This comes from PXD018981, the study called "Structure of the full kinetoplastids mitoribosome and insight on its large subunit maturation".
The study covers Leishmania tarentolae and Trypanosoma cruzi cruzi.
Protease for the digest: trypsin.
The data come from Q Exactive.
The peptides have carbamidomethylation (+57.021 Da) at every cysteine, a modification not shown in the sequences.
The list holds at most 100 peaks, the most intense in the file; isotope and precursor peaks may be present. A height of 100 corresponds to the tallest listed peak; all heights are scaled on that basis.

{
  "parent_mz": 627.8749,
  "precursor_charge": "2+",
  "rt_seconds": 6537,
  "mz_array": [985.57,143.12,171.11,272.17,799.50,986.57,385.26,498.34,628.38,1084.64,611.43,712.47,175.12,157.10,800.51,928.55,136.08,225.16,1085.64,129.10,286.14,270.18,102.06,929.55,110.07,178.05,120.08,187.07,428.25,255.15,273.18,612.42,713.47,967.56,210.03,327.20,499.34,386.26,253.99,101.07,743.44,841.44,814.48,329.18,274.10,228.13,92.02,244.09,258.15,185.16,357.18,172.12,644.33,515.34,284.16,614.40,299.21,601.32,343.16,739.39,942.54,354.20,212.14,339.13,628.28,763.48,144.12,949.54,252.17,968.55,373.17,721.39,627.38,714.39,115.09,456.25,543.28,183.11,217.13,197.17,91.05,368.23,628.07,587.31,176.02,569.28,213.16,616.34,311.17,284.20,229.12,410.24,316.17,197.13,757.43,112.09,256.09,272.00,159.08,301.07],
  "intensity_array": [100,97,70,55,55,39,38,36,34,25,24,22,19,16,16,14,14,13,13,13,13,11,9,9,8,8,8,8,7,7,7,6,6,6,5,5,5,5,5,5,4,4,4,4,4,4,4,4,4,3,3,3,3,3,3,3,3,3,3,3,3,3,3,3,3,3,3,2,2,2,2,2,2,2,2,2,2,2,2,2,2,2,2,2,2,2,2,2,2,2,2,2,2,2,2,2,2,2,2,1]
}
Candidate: GIVGESTLIIPR (very strong)
Mods: none; Molecular formula: C56H99N15O17; Calculated monoisotopic mass: 1253.7343 Da; Explained intensity: 78%; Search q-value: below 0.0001; Source protein: Mitochondrial RNA binding complex 1 subunit (LtaPh_3327400, A0A640KWS6); Location: 373-384; Taxon: Leishmania tarentolae
Peak identities:
985.57 → y9
143.12 → a2
171.11 → b2
272.17 → y2
799.50 → y7
986.57 → y9 isotope
385.26 → y3
498.34 → y4
1084.64 → y10
611.43 → y5
712.47 → y6
175.12 → y1
157.10 → VG internal
800.51 → y7 isotope
928.55 → y8
1085.64 → y10 isotope
129.10 → VG-CO internal
286.14 → VGE internal
270.18 → b3
102.06 → imm. E
929.55 → y8 isotope
187.07 → GE internal
255.15 → y2-NH3
273.18 → y2 isotope
612.42 → y5 isotope
713.47 → y6 isotope
967.56 → y9-H2O
327.20 → b4
499.34 → y4 isotope
386.26 → y3 isotope
274.10 → GES internal
185.16 → IV-CO internal
172.12 → b2 isotope
644.33 → b7
299.21 → a4
144.12 → a2 isotope
252.17 → b3-H2O
968.55 → y9-H2O isotope
373.17 → VGES internal
543.28 → b6
368.23 → y3-NH3
213.16 → IV internal
112.09 → imm. R-NH3
256.09 → GES-H2O internal
159.08 → GE-CO internal